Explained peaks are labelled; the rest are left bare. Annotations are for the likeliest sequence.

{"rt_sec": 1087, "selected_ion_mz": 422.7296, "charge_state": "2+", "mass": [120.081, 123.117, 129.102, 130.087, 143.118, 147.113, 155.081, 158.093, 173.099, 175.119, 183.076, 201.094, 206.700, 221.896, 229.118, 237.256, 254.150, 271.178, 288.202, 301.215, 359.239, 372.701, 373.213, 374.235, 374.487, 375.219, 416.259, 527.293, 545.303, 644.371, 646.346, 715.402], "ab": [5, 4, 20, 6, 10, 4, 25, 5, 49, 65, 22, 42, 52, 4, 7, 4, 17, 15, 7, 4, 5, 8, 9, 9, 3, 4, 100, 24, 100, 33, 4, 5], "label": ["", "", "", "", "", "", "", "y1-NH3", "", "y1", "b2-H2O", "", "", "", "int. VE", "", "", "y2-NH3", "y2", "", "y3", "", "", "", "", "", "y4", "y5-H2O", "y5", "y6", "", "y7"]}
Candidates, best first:
1. EAVEGALR - near certain, 99%
Modifications: none
Molecular formula: C35H61N11O13
Monoisotopic mass: 843.4450 Da
Intensity explained: 58%
Neutral mass: 843.445 Da
Order not fixed by the main ion series: none

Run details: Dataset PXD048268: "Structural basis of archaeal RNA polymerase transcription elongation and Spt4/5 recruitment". The biological source of the sample is Pyrococcus furiosus. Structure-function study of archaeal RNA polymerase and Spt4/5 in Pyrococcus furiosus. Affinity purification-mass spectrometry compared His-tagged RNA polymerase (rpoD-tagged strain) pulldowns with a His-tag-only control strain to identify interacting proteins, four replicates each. Sample details: material: His-tag affinity eluate from cell lysate; genotype: His-tagged rpoD (RNA polymerase subunit D); treatment: pulldown bait: His-tagged RNA polymerase; time: 12 hours growth; medium: half-strength SME with yeast extract, peptone, pyruvate; setting: 95 °C, anaerobic. The sample was digested using trypsin. Mass spectrometer used: Q Exactive HF.